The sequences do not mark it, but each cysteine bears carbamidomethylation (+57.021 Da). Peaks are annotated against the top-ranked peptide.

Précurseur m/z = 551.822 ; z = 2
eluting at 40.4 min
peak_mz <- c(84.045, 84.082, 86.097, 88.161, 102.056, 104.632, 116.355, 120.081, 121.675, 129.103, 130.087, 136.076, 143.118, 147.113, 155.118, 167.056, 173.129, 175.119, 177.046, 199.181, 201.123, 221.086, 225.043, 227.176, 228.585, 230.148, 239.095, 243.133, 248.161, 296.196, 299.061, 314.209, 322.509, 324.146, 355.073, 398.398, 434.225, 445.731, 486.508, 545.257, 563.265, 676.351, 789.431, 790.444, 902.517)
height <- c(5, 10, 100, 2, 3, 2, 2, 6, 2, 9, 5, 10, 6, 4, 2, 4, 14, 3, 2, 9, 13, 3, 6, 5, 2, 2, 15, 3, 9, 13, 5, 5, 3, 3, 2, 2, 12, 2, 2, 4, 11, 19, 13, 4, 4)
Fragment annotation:
  147.113 y1 +K
  248.161 y2 +T
  434.225 y4 +GE
  563.265 y5 +E
  676.351 y6 +I
  789.431 y7 +I
  902.517 y8 +I
  201.123 b2 +LS
  314.209 b3 +I
  129.103 y1-H2O
  130.087 y1-NH3
  230.148 y2-H2O
  545.257 y5-H2O
  296.196 b3-H2O
  173.129 a2
  199.181 int. II-CO
  227.176 int. II
  243.133 int. IE
  84.045 immonium E-H2O
  84.082 immonium K-NH3
  86.097 immonium L/I
  102.056 immonium E
Candidates, best first:
1. LSIIIEGETK (prob. 0.99)
Mods: none
Cleavages seen: 7 of 9
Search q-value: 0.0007
Observed mass: 1101.629 Da
Order taken from the database: L1-S2, G7-E8

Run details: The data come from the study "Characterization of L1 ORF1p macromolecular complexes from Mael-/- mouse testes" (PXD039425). Species: Mus musculus. Sample details: strain: C57BL/6; material: testis extract; genotype: Mael knockout; time: 3 months of age; treatment: anti-ORF1p immunoprecipitation; extract: 300 mM KCl wash; rnase treatment: none. The peptides result from digestion with trypsin. The measurements used Q Exactive as the mass spectrometer and HCD for fragmentation.